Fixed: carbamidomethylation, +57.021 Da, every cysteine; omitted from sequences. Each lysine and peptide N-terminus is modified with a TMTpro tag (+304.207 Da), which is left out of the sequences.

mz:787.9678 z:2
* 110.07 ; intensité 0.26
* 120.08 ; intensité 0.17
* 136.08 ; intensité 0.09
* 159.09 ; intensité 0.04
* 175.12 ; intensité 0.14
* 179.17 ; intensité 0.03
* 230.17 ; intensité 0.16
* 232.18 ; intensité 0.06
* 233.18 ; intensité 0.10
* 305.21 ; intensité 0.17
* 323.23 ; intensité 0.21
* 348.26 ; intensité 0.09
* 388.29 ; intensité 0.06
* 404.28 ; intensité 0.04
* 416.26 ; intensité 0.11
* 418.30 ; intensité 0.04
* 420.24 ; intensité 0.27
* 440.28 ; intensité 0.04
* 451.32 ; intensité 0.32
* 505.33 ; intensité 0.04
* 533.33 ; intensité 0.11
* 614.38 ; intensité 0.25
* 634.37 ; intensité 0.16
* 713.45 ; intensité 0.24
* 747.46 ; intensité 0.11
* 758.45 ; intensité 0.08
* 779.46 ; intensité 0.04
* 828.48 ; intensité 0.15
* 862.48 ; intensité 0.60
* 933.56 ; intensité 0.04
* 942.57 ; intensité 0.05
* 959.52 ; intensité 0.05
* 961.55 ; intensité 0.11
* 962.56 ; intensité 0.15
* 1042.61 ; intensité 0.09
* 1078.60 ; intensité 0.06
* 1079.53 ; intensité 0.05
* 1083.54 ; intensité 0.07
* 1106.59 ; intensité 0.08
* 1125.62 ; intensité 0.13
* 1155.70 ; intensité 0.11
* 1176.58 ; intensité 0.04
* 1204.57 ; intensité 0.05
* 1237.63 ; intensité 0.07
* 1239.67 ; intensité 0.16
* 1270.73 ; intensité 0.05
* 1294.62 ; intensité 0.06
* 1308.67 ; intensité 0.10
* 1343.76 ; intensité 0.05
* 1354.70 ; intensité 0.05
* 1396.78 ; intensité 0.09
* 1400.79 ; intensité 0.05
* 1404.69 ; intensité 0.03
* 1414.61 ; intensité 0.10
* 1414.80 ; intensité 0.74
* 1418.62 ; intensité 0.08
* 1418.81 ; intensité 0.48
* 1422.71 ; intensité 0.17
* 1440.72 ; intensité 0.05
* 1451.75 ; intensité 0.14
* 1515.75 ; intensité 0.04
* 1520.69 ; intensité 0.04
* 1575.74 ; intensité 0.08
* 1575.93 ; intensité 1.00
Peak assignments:
y1+ +K	451.32
y2+ +Y	614.38
y3+ +V	713.45
y4+ +D	828.48
y6+ +TL	1042.61
y7+ +L	1155.70
b1+ +D	420.24
b2+ +L	533.33
b3+ +T	634.37
b4+ +L	747.46
b5+ +D	862.48
b6+ +V	961.55
a2+	505.33
a6+	933.56
Y immonium	136.08
intact tag	305.21
Candidates, best first: {"DLTLDVYK": "99%"}
Elemental formula: C60[13C]14H121N11[15N]4O21; Precursor mass error: -0.1 ppm; Bond coverage: 7 of 7; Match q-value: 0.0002; Species: Rattus norvegicus; Precursor neutral mass: 1573.921 Da

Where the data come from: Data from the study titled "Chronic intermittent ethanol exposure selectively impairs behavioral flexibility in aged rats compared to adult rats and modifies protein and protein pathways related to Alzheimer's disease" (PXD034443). Biological source: Rattus norvegicus. The sample: material: hippocampus; time: aged (70 weeks old at start); tmt mix: ethanol gavage and water gavage rats; fraction: 4. The proteins were cleaved with trypsin. Spectra were acquired on Q Exactive HF.